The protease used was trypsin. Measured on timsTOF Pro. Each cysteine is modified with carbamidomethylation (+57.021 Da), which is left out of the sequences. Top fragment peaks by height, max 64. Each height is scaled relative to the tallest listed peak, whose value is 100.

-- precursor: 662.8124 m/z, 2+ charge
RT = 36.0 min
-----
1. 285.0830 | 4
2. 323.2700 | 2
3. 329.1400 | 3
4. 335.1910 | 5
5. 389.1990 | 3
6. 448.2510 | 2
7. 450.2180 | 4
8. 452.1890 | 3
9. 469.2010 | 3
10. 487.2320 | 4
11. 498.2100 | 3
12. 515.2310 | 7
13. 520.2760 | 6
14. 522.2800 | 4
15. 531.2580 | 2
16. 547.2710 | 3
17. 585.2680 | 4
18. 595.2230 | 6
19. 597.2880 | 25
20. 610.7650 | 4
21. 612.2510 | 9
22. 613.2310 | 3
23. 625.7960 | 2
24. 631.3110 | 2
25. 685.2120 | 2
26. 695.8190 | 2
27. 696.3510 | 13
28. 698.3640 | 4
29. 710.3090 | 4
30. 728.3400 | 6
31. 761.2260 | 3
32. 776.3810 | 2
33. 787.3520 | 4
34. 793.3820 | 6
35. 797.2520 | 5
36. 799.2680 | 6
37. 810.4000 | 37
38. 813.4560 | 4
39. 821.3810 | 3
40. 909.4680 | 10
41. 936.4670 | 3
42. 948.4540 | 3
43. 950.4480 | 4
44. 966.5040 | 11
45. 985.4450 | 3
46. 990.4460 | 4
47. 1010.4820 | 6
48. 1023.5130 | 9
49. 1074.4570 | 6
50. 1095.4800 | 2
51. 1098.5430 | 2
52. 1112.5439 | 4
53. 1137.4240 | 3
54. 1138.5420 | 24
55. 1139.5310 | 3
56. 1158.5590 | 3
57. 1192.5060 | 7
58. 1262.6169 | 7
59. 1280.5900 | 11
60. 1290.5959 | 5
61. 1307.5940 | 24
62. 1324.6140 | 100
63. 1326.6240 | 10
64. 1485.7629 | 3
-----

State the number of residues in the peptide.
Residue count: 12.

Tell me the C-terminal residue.
Lysine, i.e. K.

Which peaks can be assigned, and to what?
y3 +TSK: 335.1910
y4 +D: 450.2180
y5 +F: 597.2880
y6 +V: 696.3510
y7 +N: 810.4000
y8 +V: 909.4680
y9 +G: 966.5040
y10 +G: 1023.5130
y11 +N(+0.98): 1138.5420
b5: 515.2310
b7 +NV: 728.3400
b9 +FD: 990.4460
y7-NH3: 793.3820
b2-NH3: 285.0830
b6-NH3: 612.2510
b10-NH3: 1074.4570
a5: 487.2320
precursor: 1324.6140

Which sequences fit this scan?
WN(+0.98)GGVNVFDTSK
Certainty: 0.99

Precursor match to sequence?
The calculated m/z comes out at 662.8120, for an error of +0.5 ppm.

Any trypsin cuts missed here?
None.

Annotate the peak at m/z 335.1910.
mz=335.1910; ion=y3; description=the last 3 residues (TSK), charge 1+

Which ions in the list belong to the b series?
b5, b7 and b9.